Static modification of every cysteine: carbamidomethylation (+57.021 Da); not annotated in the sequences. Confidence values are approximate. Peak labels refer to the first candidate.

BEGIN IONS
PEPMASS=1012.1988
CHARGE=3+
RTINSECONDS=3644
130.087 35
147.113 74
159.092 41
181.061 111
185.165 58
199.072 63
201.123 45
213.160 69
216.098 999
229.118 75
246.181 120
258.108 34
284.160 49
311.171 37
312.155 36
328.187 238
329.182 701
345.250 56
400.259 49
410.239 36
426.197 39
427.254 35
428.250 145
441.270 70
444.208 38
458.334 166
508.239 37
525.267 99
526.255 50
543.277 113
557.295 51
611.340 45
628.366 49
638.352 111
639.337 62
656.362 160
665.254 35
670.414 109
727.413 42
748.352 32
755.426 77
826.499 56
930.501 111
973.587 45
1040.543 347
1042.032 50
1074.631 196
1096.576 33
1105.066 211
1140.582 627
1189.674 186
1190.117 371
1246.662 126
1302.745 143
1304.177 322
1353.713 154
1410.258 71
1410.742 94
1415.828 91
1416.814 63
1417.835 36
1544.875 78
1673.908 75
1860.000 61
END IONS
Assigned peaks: 130.087 [y1-NH3] | 147.113 [y1] | 159.092 [Imm-W] | 185.165 [int(LV-CO)] | 199.072 [b2-NH3] | 201.123 [int(DL-CO)] | 213.160 [int(LV)] | 216.098 [b2] | 229.118 [int(DL)] | 246.181 [y2] | 258.108 [int(AEG)] | 311.171 [b3-H2O] | 312.155 [b3-NH3] | 328.187 [int(LVD)] | 329.182 [b3] | 345.250 [y3] | 400.259 [a4] | 410.239 [b4-H2O] | 427.254 [int(VDLV)] | 428.250 [b4] | 441.270 [int(LVDL)] | 458.334 [y4] | 525.267 [b5-H2O] | 526.255 [b5-NH3] | 543.277 [b5] | 628.366 [a6] | 638.352 [b6-H2O] | 639.337 [b6-NH3] | 656.362 [b6] | 670.414 [y6] | 755.426 [b7] | 930.501 [y15(2+)] | 973.587 [y8] | 1040.543 [y17(2+)] | 1074.631 [y9] | 1105.066 [y18(2+)] | 1140.582 [y19(2+)] | 1190.117 [y20(2+)] | 1246.662 [y21(2+)] | 1302.745 [y11] | 1304.177 [y22(2+)] | 1353.713 [y23(2+)] | 1410.258 [y24(2+)] | 1415.828 [y12] | 1544.875 [y13] | 1673.908 [y14] | 1860.000 [y15]
Likeliest peptide: SQLVDLVAEGYWEELLDTFRPDIVVK
ID confidence: firm
PTMs: none
Elemental formula: C140H216N32O43
Bonds covered: 20 of 25
From protein: F-box only protein 6 (FBXO6, Q9NRD1)
Residues: 143-168

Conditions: Sample origin: Homo sapiens. Enzyme used for proteolysis: trypsin. The fragments were produced by HCD.